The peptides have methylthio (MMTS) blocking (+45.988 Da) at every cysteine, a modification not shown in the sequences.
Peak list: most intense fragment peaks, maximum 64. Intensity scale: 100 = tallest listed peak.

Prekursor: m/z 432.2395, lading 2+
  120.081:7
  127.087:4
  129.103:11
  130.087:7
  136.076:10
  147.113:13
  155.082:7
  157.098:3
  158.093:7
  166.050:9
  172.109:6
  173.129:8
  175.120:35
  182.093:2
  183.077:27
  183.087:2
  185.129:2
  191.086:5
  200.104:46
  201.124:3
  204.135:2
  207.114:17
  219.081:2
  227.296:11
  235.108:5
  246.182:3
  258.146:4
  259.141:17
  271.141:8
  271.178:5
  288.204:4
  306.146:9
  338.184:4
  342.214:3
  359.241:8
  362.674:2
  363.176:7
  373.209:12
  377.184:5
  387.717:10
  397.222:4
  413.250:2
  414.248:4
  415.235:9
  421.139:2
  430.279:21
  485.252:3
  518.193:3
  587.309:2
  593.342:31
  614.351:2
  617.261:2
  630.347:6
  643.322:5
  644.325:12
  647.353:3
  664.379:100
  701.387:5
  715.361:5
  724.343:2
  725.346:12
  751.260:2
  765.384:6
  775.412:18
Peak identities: y1 175.120, y2 288.204, y3 359.241, y4 430.279, y5 593.342, y6 664.379, b2 200.104, b3 271.141, y1-NH3 158.093, y2-NH3 271.178, y3-NH3 342.214, y4-NH3 413.250, y6-NH3 647.353, y7-NH3 775.412, b2-H2O 182.093, b2-NH3 183.077, a2 172.109, int AL 185.129, int AY-CO 207.114, int AY 235.108, int AYA 306.146, int AYAA 377.184, immonium Y 136.076
Suggested sequence: AQAYAALR
Probability correct: 0.99
Modifications: none
Formula: C38H62N12O11
Monoisotopic mass: 862.4661 Da
Error: -1.9 ppm
Matched intensity: 61%
Observed mass: 862.464 Da

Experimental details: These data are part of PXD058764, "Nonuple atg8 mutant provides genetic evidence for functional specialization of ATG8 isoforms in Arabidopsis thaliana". The analysed material came from Arabidopsis thaliana. Conditions of this sample: strain: Col-0; material: seedlings, 7-day-old; extract: streptavidin pull-down of biotinylated proteins, on-bead trypsin digest. The enzyme used for digestion was trypsin. Instrument: Orbitrap Exploris 480; fragmentation: HCD.